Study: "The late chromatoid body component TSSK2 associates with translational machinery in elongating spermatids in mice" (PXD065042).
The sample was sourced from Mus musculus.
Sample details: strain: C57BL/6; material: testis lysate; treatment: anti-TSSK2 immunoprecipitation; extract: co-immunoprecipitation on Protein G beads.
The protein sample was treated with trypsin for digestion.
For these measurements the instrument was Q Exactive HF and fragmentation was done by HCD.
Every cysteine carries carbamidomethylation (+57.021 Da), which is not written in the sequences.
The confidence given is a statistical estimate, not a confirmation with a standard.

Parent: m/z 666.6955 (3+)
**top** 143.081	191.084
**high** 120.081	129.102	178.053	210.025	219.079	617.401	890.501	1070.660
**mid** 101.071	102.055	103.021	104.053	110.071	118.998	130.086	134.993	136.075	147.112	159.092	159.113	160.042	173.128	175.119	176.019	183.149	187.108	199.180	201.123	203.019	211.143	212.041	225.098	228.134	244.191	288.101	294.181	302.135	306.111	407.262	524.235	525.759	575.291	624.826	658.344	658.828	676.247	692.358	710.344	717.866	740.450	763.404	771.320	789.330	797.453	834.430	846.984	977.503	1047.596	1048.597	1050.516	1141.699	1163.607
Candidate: SMSVDLSHAPLKDPLLFK (secure, 99%)
Formula: C91H148N22O26S
Mass error: -0.5 ppm
Share of listed intensity explained: 44%
Backbone bonds with an ion: 9 of 17
Measured neutral mass: 1997.065 Da
Order not shown by the fragments: S1-M2, D5-H8, P10-D13, P14-L15
Fragment matches: immonium M 104.053, immonium H 110.071, immonium F 120.081, y_1-H2O+ 129.102, y_1-NH3+ 130.086, y_1+ 147.112, a_2+ 191.084, b_2+ 219.079, b_3-H2O+ 288.101, y_2+ 294.181, int. SVD 302.135, b_3+ 306.111, y_3+ 407.262, y_5+ 617.401, b_12-H2O++ 624.826, y_14++ 797.453, y_15++ 846.984, y_16++ 890.501, y_9+ 1070.660, y_10+ 1141.699